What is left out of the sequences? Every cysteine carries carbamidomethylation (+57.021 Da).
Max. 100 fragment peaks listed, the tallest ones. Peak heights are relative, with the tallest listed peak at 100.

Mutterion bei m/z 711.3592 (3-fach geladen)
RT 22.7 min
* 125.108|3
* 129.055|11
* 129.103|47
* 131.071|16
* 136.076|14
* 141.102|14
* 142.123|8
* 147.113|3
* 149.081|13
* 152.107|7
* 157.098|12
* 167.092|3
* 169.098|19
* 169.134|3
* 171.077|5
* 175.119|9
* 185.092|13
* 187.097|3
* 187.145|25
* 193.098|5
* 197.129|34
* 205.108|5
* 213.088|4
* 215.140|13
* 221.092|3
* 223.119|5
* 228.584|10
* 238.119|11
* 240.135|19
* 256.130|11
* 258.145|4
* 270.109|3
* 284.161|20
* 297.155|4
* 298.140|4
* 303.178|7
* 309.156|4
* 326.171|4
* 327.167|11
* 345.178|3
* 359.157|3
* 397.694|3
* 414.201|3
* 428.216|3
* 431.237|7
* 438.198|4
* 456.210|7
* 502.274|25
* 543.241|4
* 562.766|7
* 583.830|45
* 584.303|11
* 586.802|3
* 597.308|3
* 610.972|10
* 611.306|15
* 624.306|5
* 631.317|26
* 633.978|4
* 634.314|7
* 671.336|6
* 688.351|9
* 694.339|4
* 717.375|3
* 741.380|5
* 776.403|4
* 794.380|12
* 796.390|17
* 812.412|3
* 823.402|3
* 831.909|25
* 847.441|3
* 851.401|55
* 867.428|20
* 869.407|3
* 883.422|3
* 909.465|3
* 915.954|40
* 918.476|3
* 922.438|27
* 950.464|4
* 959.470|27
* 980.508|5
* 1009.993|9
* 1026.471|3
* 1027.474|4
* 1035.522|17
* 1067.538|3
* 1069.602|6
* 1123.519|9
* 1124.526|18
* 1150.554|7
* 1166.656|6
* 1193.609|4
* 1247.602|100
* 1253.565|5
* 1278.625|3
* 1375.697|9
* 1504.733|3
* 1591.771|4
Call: LTSPAASEKPDLAGYEAQGAR
How sure: high
Modifications: none
Molecular formula: C91H146N26O33
Precursor mass error: +0.6 ppm
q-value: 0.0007
Protein: G-protein-signaling modulator 1 (GPSM1, Q86YR5)
Protein positions: 385-405
Stretches of unproven order: G19-A20
Annotation: {"y12": 1247.60, "y8": 851.40, "y18^2": 915.95, "b2-H2O": 197.13, "y19^2": 959.47, "y9": 922.44, "y6": 631.32, "y16^2": 831.91, "y5": 502.27, "a2": 187.15, "y17^2": 867.43, "b3-H2O": 284.16, "internal PAA": 240.14, "internal PA": 169.10, "y15^2": 796.39, "y10": 1035.52, "y18^3 iso1": 611.31, "imm. Y": 136.08, "internal PA-CO": 141.10, "internal SP": 185.09, "b2": 215.14, "internal SP-CO": 157.10, "y7": 794.38, "internal SPA": 256.13, "internal SPAA": 327.17, "internal PAASEK": 584.30, "internal SPA-H2O": 238.12, "y18^3": 610.97, "y13": 1375.70, "y1": 175.12, "y13^2": 688.35, "y20^2": 1009.99, "internal PAASE": 456.21, "y4": 431.24, "y3": 303.18, "y11": 1150.55, "y12^2": 624.31, "internal GY-CO": 193.10, "internal PD": 213.09, "internal EK": 258.15, "y19-H2O^2": 950.46, "y15": 1591.77, "internal PDL": 326.17, "b12-NH3": 1193.61, "y7^2": 397.69, "internal SEK": 345.18, "y14": 1504.73, "b12-NH3^2": 597.31, "internal AASE": 359.16, "internal GY": 221.09, "y16-NH3^2": 823.40}

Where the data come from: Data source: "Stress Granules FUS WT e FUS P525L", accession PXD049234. Origin (species): Homo sapiens. Sample conditions: material: stress granule immunoprecipitate; genotype: FUS P525L; treatment: anti-GFP pull-down (GFP-G3BP1); stress: sodium arsenite 0.5 mM. The digestion used trypsin. The instrument was Orbitrap Exploris 480, and the fragmentation method was HCD.